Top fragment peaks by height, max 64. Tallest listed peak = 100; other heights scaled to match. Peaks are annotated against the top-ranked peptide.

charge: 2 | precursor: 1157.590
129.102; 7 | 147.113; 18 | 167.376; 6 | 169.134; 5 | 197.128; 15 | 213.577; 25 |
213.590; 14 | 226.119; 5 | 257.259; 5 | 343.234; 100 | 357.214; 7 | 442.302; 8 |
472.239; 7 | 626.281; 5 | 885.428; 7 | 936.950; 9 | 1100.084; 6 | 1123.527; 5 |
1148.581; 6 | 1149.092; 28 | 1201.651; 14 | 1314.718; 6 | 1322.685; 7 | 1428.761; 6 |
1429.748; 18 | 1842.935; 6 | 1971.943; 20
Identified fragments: 147.11 y1, 343.23 y3, 442.30 y4, 1201.65 y11, 1314.72 y12, 1429.75 y13, 1842.94 y17, 1100.08 y20(2+), 357.21 b3, 472.24 b4, 885.43 b8, 936.95 b17(2+), 1971.94 b18, 129.10 y1-H2O, 226.12 b2-H2O, 626.28 b6-NH3, 1148.58 precursor-H2O(2+), 1149.09 precursor-NH3(2+), 169.13 VP-CO internal, 197.13 VP internal
Interpretation: DKLDGNELDLSLSDLN[Deamidated]EVPVK [75%]
Observed mass: 2313.165 Da

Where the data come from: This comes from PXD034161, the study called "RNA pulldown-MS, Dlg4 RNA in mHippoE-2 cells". This sample is of Mus musculus origin. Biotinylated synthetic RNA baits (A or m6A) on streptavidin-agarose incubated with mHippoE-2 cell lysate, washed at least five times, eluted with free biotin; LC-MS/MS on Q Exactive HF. Sample details: strain: mHippoE-2; material: hippocampal cell line lysate; extract: RNA pulldown, streptavidin-agarose, biotin elution. Protease: trypsin. The measurements were made on Q Exactive HF.